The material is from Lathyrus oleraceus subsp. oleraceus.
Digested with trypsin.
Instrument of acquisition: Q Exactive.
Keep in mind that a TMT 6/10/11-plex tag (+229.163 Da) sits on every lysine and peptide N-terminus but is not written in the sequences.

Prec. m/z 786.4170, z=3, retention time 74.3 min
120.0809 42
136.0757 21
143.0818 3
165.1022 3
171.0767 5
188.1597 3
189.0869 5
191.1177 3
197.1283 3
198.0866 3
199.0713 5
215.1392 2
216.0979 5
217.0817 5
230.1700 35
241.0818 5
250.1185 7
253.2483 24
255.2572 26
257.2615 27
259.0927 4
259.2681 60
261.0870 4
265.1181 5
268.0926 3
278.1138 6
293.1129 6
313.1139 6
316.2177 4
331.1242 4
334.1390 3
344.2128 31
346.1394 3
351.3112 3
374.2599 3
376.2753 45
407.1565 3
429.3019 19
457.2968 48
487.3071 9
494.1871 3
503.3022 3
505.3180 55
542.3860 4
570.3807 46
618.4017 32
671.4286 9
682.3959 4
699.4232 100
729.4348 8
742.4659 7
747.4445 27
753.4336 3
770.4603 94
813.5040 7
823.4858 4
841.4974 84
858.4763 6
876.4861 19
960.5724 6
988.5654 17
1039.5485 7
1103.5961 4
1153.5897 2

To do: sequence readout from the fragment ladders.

Neutral precursor mass: 2356.229 Da, from m/z 786.4170 at charge 3+.

With water plus a proton (19.018) as the starting point, the y ladder from the C-terminus reads:
y1 376.2753: +357.2575 = K(+229.16)
y2 505.3180: +129.0427 = E
y3 618.4017: +113.0837 = L/I
y4 747.4445: +129.0428 = E
y5 876.4861: +129.0416 = E
y6 1039.5485: +163.0624 = Y
MH+ minus the last y ion: 1317.69 = an unresolved gap

Starting from a proton (1.007), the b series reads from the N-terminus:
b1 344.2128: +343.2055 = N with the terminal +229.16
b2 457.2968: +113.0840 = L/I
b3 570.3807: +113.0839 = L/I
b4 699.4232: +129.0425 = E
b5 770.4603: +71.0371 = A
b6 841.4974: +71.0371 = A
b7 988.5654: +147.0680 = F

Between the cleavages of b 988.5654 and y 1039.5485, by the precursor mass: 330.13 = an unresolved gap

Together the steps give NLLEAAF[gap 330.13]YEELEK, with each open stretch written as its mass. Any L could be I.

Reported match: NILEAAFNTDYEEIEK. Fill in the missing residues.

NTD weighs 330.118, for the gap of 330.13.
The whole peptide comes to 2356.220 Da, against 2356.229 measured.

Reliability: 0.95
Marked peaks:
699.42,b4
770.46,b5
841.50,b6
505.32,y2
457.30,b2
570.38,b3
376.28,y1
120.08,immonium F
230.17,intact tag
618.40,y3
344.21,b1
747.44,y4
136.08,immonium Y
429.30,a2
876.49,y5
988.57,b7
671.43,a4
487.31,y2-18
729.43,y4-18
1039.55,y6
742.47,a5
813.50,a6
960.57,a7
293.11,int(YE)
858.48,y5-18
313.11,int(NTD-18)
189.09,int(TD-28)
217.08,int(TD)
241.08,int(EE-18)
199.07,int(TD-18)
265.12,int(YE-28)
216.10,int(NT)
259.09,int(EE)
542.39,a3
316.22,a1
682.40,b4-17
823.49,b6-18
331.12,int(NTD)
143.08,int(AA)
198.09,int(NT-18)
753.43,b5-17
494.19,int(NTDY)